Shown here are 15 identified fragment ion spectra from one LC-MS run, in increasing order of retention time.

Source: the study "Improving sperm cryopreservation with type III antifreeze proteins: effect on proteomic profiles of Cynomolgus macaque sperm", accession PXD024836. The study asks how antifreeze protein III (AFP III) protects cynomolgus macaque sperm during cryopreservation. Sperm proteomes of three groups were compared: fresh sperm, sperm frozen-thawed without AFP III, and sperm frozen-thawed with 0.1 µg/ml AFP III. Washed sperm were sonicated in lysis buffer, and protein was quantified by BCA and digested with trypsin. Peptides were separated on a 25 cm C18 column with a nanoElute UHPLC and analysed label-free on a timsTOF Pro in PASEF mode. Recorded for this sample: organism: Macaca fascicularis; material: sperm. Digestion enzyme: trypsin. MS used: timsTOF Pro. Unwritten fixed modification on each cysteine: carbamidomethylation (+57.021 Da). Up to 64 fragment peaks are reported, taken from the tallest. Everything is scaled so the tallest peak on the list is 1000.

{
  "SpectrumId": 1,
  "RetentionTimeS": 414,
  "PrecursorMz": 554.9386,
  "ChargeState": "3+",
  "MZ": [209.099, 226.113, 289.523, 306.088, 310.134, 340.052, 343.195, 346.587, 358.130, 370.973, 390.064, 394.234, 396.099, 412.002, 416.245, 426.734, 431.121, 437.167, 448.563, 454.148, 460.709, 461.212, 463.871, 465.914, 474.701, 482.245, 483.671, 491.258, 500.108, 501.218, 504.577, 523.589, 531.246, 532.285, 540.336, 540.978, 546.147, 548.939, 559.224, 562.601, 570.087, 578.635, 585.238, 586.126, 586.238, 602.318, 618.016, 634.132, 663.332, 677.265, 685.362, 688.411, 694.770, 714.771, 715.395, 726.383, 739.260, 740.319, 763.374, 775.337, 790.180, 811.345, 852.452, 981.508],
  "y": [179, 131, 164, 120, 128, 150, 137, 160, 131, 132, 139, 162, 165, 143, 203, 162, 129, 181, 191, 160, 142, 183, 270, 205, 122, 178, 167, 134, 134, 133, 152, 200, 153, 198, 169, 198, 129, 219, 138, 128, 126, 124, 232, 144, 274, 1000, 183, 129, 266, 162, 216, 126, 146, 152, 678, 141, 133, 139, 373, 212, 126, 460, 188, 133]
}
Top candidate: HAETDKEHLADAIGR [good]
Explained peaks: y_6 602.32; y_7 715.40; y_8 852.45; y_8(2+) 426.73; y_9 981.51; y_9(2+) 491.26; y_12(2+) 663.33; y_14(2+) 763.37; b_2 209.10; b_7 811.35; b_8(2+) 474.70; b_9(2+) 531.25; y_9-H2O(2+) 482.25; precursor-H2O(3+) 548.94

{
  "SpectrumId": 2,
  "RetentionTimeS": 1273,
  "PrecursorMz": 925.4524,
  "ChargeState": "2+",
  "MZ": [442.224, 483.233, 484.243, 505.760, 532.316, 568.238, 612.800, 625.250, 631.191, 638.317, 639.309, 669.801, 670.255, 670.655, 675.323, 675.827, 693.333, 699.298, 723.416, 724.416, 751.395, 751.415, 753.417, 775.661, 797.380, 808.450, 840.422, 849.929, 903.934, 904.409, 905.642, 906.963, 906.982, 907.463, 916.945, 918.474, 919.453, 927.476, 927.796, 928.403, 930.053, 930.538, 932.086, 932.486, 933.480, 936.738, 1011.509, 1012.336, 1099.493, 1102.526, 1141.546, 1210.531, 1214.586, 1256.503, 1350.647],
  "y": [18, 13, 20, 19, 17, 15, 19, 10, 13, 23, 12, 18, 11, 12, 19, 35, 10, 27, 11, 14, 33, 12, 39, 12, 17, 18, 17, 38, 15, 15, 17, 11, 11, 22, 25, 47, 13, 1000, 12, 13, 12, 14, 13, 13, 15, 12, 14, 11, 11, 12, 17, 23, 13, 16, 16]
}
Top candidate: TISQAHITASMTMTTQK [good]
Explained peaks: y_10 1099.49; y_12(2+) 675.32; b_6 638.32; b_7 751.40; b_10(2+) 505.76; b_11 1141.55; b_12-H2O(2+) 612.80; precursor-NH3(2+) 916.95

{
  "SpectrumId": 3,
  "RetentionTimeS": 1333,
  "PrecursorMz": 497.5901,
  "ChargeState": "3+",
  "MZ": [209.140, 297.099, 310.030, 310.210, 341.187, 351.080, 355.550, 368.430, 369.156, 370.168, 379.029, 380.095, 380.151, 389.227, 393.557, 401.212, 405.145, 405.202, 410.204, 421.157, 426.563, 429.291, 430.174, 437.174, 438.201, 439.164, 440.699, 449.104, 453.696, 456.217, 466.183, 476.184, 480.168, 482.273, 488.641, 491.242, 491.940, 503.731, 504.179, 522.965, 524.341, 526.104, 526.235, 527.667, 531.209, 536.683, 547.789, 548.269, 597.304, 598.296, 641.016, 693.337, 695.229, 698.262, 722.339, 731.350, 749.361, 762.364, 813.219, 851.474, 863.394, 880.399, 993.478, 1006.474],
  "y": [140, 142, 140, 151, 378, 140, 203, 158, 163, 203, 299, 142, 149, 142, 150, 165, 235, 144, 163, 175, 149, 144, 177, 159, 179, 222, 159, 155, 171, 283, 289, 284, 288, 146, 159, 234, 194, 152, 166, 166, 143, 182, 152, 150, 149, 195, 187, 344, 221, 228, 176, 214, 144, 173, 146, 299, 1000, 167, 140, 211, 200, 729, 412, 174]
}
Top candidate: SPIVTIMGHVDHGK [good]
Explained peaks: y_3 341.19; y_4 456.22; y_7 749.36; y_8 880.40; y_8(2+) 440.70; y_9 993.48; y_11(2+) 597.30; y_4-H2O 438.20; y_7-H2O 731.35; PIV internal 310.21; PIVTI internal 524.34

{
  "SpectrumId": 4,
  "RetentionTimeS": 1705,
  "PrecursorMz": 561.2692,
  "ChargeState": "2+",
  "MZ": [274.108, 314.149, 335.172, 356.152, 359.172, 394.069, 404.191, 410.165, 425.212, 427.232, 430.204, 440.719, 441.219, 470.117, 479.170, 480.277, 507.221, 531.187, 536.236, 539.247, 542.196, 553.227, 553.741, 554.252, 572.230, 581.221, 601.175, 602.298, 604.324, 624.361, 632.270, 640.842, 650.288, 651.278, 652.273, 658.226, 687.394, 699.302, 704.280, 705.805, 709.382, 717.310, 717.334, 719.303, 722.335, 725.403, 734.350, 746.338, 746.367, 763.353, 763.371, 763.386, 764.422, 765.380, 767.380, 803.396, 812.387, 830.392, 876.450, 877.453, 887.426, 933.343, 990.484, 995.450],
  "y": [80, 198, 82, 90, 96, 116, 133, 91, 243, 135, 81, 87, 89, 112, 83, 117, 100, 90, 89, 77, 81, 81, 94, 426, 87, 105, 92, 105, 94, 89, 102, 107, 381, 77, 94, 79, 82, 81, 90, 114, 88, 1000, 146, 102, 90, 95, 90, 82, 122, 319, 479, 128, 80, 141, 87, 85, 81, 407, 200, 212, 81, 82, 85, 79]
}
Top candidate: MNILTNEMR [firm]
Explained peaks: y_5 650.29; y_6 763.37; y_7 876.45; b_3 359.17; y_5-H2O 632.27; y_6-NH3 746.34; y_7 13C 877.45

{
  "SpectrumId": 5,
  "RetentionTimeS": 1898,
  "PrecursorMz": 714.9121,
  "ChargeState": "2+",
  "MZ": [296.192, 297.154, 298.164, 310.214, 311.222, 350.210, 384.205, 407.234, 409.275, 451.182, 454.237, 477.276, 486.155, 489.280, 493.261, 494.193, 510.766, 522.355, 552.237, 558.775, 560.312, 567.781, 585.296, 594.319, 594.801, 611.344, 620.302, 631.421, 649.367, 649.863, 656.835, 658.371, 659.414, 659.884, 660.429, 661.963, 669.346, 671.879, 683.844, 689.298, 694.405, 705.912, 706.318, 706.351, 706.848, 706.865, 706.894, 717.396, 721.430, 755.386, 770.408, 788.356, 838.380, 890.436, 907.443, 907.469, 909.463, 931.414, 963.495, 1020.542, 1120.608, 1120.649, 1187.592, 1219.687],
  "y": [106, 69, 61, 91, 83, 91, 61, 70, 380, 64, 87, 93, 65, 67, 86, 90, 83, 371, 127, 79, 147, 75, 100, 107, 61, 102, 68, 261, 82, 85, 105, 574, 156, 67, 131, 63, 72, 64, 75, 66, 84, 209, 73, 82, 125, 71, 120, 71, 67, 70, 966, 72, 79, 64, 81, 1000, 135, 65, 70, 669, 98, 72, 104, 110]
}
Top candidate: LPVVLHGPQALER [good]
Explained peaks: y_7 770.41; y_8 907.47; y_8(2+) 454.24; y_9 1020.54; y_10(2+) 560.31; y_12(2+) 658.37; b_3 310.21; b_4 409.28; b_5 522.36; b_6 659.41; y_8-NH3 890.44; y_12-H2O(2+) 649.37; y_12-NH3(2+) 649.86; a_6 631.42; precursor-H2O(2+) 705.91; PVV internal 296.19; PQA internal 297.15; VLHG internal 407.23

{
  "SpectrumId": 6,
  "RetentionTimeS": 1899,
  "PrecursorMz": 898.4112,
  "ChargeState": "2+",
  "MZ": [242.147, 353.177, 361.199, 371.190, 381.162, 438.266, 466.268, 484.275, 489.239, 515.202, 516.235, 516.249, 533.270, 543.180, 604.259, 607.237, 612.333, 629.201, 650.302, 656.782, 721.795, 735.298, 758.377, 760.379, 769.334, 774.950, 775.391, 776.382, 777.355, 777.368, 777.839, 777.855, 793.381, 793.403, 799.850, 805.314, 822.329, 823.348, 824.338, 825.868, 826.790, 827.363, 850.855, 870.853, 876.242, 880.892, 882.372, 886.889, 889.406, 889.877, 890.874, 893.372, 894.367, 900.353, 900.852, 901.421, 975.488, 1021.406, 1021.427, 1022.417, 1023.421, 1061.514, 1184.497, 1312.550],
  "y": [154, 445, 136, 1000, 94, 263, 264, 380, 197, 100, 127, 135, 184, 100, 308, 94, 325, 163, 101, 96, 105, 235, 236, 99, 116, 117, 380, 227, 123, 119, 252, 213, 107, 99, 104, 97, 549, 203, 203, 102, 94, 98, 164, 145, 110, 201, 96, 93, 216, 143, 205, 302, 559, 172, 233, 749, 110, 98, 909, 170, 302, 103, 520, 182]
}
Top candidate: ELQLQYQASMDEQGR [firm]
Explained peaks: y_4 489.24; y_5 604.26; y_6 735.30; y_7 822.33; y_8 893.37; y_9 1021.43; y_10 1184.50; y_11 1312.55; y_11(2+) 656.78; y_13(2+) 777.36; b_3 371.19; b_4 484.28; b_5 612.33; b_6 775.39; b_9 1061.51; y_7-NH3 805.31; b_3-H2O 353.18; b_4-H2O 466.27; b_6-NH3 758.38; precursor-H2O(2+) 889.41; LQ internal 242.15; QLQY internal 533.27; y_13(2+) 13C 777.86

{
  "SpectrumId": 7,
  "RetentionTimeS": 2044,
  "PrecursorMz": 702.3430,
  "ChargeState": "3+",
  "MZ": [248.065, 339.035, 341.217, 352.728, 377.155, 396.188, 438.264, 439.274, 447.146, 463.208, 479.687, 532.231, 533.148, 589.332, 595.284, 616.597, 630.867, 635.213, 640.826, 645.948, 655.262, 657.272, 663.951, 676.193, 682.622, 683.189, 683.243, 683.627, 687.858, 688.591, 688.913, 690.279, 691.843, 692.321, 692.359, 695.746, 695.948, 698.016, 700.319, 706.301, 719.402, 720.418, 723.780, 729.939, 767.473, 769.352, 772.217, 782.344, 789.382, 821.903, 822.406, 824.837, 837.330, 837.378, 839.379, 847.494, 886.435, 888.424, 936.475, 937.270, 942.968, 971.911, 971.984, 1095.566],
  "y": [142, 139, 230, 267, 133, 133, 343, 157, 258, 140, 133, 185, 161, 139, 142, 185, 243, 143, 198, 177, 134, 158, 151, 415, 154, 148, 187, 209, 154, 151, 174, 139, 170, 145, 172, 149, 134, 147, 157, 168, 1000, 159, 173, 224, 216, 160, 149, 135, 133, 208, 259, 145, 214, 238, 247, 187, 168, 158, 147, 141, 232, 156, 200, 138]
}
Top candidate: YGIENFTSVSCKPPSPPPK [good]
Explained peaks: y_3 341.22; y_4 438.26; y_7 719.40; y_8 847.49; y_12(2+) 640.83; y_15(2+) 821.90; y_16(2+) 886.44; y_17(2+) 942.97; b_4 463.21; b_6-H2O 706.30; b_14-NH3(2+) 782.34; y_15(2+) 13C 822.41

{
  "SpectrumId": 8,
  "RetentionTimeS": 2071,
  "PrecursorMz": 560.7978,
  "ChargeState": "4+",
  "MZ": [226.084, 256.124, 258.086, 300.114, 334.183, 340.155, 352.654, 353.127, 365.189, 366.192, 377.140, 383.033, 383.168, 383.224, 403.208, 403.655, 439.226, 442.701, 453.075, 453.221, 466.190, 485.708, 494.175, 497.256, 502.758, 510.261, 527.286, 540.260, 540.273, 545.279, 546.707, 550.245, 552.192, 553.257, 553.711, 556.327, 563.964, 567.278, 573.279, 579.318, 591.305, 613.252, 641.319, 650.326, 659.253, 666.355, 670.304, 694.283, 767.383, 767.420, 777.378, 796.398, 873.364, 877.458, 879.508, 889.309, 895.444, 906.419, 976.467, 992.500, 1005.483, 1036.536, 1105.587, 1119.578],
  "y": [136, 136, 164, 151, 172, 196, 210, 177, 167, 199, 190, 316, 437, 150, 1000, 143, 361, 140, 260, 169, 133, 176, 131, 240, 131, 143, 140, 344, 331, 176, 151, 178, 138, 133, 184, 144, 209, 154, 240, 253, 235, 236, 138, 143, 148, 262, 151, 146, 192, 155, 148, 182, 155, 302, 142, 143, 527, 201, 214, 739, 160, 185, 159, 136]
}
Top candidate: IQEVLSTHQVLPQNIHPMR [good]
Explained peaks: y_3 403.21; y_4 540.27; y_6 767.38; y_7 895.44; y_8 992.50; y_9 1105.59; b_9 1036.54; y_15-NH3(2+) 877.46; b_9-NH3(2+) 510.26; HQV internal 365.19; LSTH internal 439.23

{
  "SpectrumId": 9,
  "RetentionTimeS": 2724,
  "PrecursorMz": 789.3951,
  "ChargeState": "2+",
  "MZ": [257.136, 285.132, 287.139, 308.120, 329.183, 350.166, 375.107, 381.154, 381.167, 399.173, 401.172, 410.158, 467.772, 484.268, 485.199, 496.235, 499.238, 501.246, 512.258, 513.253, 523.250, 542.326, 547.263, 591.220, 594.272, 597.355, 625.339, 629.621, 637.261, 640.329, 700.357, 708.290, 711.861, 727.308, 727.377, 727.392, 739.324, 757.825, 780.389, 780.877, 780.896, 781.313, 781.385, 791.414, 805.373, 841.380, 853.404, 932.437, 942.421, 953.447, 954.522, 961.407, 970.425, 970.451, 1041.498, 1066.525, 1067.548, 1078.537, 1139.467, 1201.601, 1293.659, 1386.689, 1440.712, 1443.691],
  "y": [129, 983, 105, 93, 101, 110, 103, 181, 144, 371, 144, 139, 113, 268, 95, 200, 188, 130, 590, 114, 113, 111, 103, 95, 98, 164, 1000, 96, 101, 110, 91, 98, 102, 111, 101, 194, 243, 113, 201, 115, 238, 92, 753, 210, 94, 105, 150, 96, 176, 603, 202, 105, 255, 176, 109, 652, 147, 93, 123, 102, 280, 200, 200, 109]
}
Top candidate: HFNIITINEFSDK [firm]
Explained peaks: y_4 496.24; y_6 739.32; y_8 953.45; y_9 1066.53; y_11 1293.66; y_12 1440.71; b_2 285.13; b_3 399.17; b_4 512.26; b_5 625.34; y_12-H2O(2+) 711.86; b_3-H2O 381.17; a_2 257.14; precursor-H2O(2+) 780.39; precursor-NH3(2+) 780.88; precursor-H2O(2+) 13C 780.90

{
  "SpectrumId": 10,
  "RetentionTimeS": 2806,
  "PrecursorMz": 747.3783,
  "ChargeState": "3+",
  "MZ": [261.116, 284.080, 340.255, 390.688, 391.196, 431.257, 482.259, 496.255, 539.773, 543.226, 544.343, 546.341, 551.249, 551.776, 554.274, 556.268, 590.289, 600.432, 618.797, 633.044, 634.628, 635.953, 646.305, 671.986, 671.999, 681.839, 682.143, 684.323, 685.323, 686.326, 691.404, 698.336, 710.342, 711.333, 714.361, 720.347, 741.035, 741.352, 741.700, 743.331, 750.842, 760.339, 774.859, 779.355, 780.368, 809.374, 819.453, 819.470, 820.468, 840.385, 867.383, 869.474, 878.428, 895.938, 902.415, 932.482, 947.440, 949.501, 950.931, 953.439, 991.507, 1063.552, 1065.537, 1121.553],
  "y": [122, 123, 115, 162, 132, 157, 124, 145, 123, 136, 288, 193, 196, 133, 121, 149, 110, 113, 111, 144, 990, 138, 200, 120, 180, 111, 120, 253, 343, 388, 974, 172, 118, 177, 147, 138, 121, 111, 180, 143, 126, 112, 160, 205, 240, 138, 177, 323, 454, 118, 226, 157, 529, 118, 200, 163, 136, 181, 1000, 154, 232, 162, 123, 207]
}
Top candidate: ILLPADVM[Oxidation]PYPPHPPCPPGR [good]
Explained peaks: y_7 780.37; y_7(2+) 390.69; y_10(2+) 556.27; y_12(2+) 686.33; y_14(2+) 809.37; y_16(2+) 902.42; y_17(2+) 950.93; y_18(3+) 671.99; b_3 340.26; b_8 869.47; precursor-NH3(3+) 741.70

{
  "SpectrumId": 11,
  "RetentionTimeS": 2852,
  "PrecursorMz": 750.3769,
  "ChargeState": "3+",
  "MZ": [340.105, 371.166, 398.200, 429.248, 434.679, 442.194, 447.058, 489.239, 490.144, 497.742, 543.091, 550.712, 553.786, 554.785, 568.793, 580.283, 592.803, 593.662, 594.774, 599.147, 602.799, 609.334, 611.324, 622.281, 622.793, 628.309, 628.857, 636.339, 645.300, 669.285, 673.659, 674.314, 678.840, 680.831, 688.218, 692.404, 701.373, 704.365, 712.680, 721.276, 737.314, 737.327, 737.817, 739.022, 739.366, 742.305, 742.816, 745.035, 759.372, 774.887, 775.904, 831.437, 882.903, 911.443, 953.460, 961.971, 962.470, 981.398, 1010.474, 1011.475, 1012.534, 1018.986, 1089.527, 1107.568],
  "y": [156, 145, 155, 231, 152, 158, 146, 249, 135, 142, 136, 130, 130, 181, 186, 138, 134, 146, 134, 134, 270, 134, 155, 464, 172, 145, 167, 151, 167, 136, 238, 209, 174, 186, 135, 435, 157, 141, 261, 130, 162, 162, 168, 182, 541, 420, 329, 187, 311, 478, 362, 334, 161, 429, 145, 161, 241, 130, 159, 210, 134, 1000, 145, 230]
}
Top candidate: LVNTCLAEELPHIHAFEQK [good]
Explained peaks: y_6 759.37; y_9(2+) 553.79; y_12(2+) 739.37; y_13(2+) 774.89; y_14(2+) 831.44; y_15(2+) 911.44; y_16(2+) 961.97; y_17(2+) 1018.99; y_18(3+) 712.68; y_9-NH3 1089.53; y_16-NH3(2+) 953.46; y_17-NH3(2+) 1010.47; b_12-NH3(2+) 680.83; y_16(2+) 13C 962.47

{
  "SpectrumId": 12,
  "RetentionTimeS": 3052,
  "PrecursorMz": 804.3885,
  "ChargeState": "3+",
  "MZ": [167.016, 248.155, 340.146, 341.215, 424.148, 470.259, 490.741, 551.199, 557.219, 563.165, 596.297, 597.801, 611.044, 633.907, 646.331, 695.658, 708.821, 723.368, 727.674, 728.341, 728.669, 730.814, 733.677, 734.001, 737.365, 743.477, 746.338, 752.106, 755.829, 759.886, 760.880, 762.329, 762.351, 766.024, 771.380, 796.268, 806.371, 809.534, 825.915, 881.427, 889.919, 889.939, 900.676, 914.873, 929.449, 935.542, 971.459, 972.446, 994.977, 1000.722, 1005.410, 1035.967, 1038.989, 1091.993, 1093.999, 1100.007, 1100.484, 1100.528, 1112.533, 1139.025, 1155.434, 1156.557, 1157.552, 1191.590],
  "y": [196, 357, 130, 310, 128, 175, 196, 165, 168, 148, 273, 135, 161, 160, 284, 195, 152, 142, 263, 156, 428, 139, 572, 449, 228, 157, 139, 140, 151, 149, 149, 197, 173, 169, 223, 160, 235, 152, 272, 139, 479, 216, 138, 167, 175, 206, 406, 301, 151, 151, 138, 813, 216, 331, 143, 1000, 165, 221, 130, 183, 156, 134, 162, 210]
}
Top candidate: VLQEYEMEVVPNKDFLNDTK [good]
Explained peaks: y_10 1191.59; y_10(2+) 596.30; y_13(2+) 759.89; y_15(2+) 889.92; y_16(2+) 971.46; y_18(2+) 1100.01; y_18(3+) 733.68; y_19(2+) 1156.56; b_3 341.22; b_4 470.26; b_8-NH3 1005.41; b_13-H2O(2+) 771.38; YEM internal 424.15

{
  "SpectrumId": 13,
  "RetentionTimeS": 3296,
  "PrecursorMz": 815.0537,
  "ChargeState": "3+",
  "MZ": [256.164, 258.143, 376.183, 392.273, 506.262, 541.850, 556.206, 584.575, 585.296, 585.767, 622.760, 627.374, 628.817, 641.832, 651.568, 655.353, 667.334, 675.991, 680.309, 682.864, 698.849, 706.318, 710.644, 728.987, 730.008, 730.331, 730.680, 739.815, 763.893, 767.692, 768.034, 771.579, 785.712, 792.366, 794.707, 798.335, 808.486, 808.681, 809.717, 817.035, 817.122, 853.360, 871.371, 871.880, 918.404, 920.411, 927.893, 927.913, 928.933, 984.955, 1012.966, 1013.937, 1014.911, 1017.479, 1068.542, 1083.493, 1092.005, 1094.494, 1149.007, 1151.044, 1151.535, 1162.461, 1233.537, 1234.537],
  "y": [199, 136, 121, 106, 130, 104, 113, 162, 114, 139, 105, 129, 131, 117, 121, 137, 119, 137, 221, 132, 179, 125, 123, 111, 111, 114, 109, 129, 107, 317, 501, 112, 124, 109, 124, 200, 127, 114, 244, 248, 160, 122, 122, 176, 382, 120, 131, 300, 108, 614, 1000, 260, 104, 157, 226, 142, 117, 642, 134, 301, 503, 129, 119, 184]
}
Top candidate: AALYGLLFHSHADQDDWEGGLK [good]
Explained peaks: y_11 1233.54; y_15(2+) 871.37; y_16(2+) 927.91; y_18(2+) 1012.97; y_19(2+) 1094.49; y_20(2+) 1151.04; y_20(3+) 767.69; b_3 256.16; b_13(2+) 698.85; b_21(2+) 1149.01; b_20-H2O(2+) 1083.49; y_15(2+) 13C 871.88

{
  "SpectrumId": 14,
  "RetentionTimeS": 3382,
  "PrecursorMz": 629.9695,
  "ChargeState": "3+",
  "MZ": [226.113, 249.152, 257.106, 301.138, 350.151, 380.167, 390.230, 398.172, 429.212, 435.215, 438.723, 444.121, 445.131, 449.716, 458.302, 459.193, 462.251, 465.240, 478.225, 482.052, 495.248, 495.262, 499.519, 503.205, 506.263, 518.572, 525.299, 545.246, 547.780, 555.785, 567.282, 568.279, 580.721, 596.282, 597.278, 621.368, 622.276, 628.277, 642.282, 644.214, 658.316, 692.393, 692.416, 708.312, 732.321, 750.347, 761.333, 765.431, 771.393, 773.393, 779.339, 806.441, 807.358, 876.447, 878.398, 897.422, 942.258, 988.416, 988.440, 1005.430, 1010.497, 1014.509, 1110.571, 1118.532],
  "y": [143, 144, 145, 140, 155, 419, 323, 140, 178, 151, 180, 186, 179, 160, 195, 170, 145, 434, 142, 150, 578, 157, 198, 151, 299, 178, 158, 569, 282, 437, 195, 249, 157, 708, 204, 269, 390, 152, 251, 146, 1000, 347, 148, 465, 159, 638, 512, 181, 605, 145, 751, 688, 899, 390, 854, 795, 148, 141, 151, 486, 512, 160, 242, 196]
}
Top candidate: DVLHMPGFLAGQCDLSK [firm]
Explained peaks: y_4 462.25; y_5 622.28; y_7 807.36; y_8 878.40; b_4 465.24; b_5 596.28; b_7 750.35; b_8 897.42; b_9 1010.50; y_6-H2O 732.32
Further peaks fit a co-eluting peptide: HPYFYAPELLYYANK (3+, m/z 630.31): y_4 495.25; b_4 545.25; y_5 658.32; y_6 771.39; b_6 779.34; b_8 1005.43; y_9 1110.57

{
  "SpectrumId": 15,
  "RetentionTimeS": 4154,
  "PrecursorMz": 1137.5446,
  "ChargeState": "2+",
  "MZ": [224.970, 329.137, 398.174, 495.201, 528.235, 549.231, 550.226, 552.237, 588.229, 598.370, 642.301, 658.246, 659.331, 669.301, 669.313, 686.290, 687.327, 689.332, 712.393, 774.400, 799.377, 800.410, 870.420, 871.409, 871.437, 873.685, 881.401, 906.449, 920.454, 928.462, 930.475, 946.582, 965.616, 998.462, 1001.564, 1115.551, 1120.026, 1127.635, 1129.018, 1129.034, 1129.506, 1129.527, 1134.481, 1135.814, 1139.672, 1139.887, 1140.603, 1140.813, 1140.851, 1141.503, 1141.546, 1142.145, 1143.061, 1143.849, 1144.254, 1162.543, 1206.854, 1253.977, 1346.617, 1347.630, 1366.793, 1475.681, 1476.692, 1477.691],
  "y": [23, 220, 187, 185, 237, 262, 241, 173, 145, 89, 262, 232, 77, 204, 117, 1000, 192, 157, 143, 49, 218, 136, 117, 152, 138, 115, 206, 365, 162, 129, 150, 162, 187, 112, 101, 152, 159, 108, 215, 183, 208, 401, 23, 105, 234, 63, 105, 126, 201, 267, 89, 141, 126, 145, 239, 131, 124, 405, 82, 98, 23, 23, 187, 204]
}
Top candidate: GTGSAEALLQNAYQAIHNEMR [good]
Explained peaks: y_4 549.23; y_5 686.29; y_6 799.38; y_7 870.42; y_8 998.46; y_11 1346.62; b_8 687.33; b_9 800.41; b_10 928.46; b_15 1475.68; b_18(2+) 920.45; b_8-H2O 669.31; a_8 659.33; precursor-NH3(2+) 1129.03; precursor-NH3(2+) 13C 1129.53; y_11 13C 1347.63